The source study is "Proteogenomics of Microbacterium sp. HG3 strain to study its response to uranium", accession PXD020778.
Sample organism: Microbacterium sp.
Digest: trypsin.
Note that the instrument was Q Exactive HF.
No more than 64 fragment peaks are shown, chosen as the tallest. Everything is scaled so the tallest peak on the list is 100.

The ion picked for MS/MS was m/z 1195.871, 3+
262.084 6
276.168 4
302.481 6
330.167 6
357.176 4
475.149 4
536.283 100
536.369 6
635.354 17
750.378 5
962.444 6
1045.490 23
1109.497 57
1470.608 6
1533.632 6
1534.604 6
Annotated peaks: 276.168 [y2 +TR], 536.283 [y4 +PY], 635.354 [y5 +V], 750.378 [y6 +D], 1109.497 [y9 +PDM[Oxidation]], 1533.632 [y12 +M[Oxidation]NY], 330.167 [b3 +TLD], 962.444 [b8], 1045.490 [y9-CH4SO], 262.084 [internal M[Oxidation]N], 357.176 [internal QEV], 475.149 [internal PDM[Oxidation]D]
Best match: TLDFEQEVLSVGDFQGTSVM[Oxidation]NYPDM[Oxidation]DVPYTR
Reliability: probable, 90%
Modified residues: oxidation on M20 and oxidation on M25
Calculated monoisotopic mass: 3584.5963 Da